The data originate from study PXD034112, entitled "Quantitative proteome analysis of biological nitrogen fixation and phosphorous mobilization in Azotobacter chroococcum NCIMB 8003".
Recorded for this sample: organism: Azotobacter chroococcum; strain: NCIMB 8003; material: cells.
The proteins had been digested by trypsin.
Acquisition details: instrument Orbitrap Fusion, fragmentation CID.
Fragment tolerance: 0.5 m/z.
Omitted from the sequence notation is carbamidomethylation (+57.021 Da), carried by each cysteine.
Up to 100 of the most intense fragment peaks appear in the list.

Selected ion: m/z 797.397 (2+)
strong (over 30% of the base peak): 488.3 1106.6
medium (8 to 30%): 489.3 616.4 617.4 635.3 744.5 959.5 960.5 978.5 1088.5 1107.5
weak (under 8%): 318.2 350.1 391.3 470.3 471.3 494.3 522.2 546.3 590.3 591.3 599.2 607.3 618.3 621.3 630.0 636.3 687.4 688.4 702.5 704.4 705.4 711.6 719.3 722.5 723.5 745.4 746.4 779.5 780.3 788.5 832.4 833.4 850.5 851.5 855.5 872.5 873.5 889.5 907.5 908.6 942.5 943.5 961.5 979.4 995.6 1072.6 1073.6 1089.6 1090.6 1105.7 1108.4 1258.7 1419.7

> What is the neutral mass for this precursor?
First m/z − 1.00728, then × 2: 1592.779 Da.

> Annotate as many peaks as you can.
{"488.3": "y4", "616.4": "y5", "687.4": "y6", "744.5": "y7", "872.5": "y8", "959.5": "y9", "1072.6": "y10", "630.0": "y11++", "711.6": "y12++", "522.2": "b4", "635.3": "b5", "722.5": "b6", "850.5": "b7", "907.5": "b8", "978.5": "b9", "1106.6": "b10", "1419.7": "b13", "470.3": "y4-H2O", "942.5": "y9-NH3", "704.4": "b6-H2O", "832.4": "b7-H2O", "1088.5": "b10-H2O", "494.3": "a4", "607.3": "a5", "788.5": "precursor-H2O++", "489.3": "y4 isotope", "636.3": "b5 isotope", "688.4": "y6 isotope", "705.4": "b6-H2O isotope", "723.5": "b6 isotope", "745.4": "y7 isotope", "851.5": "b7 isotope", "873.5": "y8 isotope", "908.6": "b8 isotope", "943.5": "y9-NH3 isotope", "979.4": "b9 isotope", "1073.6": "y10 isotope", "1107.5": "b10 isotope"}

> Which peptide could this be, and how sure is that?
ATYWLSQGAQPSER (near certain, 99%)

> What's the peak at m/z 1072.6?
m/z 1072.6 is assigned as y10, that is, the last 10 residues (LSQGAQPSER), charge 1+.

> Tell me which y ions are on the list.
y4, y5, y6, y7, y8, y9, y10, y11 and y12.